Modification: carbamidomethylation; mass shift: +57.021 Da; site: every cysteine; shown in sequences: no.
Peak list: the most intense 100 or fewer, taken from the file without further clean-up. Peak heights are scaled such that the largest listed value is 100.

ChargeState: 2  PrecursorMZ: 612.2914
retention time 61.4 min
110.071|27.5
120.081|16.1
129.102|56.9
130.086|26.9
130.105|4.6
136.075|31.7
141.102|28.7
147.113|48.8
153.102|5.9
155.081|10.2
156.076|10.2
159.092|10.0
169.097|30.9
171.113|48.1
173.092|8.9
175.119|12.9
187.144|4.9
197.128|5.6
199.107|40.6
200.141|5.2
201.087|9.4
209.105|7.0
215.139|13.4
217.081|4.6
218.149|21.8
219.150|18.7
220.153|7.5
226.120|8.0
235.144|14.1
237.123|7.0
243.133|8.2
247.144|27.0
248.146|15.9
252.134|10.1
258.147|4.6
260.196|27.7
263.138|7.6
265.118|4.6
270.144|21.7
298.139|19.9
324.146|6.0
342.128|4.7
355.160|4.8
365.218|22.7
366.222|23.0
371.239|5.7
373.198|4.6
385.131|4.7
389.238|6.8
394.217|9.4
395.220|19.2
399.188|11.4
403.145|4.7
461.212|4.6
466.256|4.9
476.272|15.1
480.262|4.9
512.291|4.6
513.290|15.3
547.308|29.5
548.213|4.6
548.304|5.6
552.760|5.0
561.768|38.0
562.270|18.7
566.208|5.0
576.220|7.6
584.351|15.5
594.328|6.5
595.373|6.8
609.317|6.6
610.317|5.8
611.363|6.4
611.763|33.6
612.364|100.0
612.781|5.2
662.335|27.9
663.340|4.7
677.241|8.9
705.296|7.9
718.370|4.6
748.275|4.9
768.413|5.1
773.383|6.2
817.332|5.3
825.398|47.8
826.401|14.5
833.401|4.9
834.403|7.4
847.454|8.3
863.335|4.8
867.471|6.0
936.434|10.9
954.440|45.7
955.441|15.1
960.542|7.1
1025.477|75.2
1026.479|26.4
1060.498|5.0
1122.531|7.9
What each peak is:
mz,ion
147.113,y1
260.196,y2
389.238,y3
476.272,y4
547.308,y5
662.335,y6
825.398,y7
954.440,y8
1025.477,y9
1122.531,y10
561.768,y10²⁺
199.107,b2
270.144,b3
399.188,b4
129.102,y1-H2O
130.086,y1-NH3
936.434,y8-H2O
552.760,y10-H2O²⁺
252.134,b3-H2O
817.332,b8-H2O
171.113,a2
141.102,int. PA-CO
169.097,int. PA
173.092,int. AQ(deam)-CO
201.087,int. AQ(deam)
215.139,int. EL-CO
217.081,int. SE
243.133,int. EL
298.139,int. PAQ(deam)
403.145,int. DASE
136.075,imm Y
130.105,y1-H2O isotope
562.270,y10²⁺ isotope
663.340,y6 isotope
826.401,y7 isotope
955.441,y8 isotope
1026.479,y9 isotope
First choice: TPAQ(deam)YDASELK [99%]
Calculated monoisotopic mass: 1222.5717 Da
Bond coverage: 10 of 10
From protein: Annexin A2 (Anxa2, P07356)
Taxon: Mus musculus

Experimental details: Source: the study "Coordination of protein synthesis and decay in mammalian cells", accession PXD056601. Origin (species): Mus musculus. Protease used: trypsin. The fragmentation method was HCD, and the measurements were made on Orbitrap Exploris 480.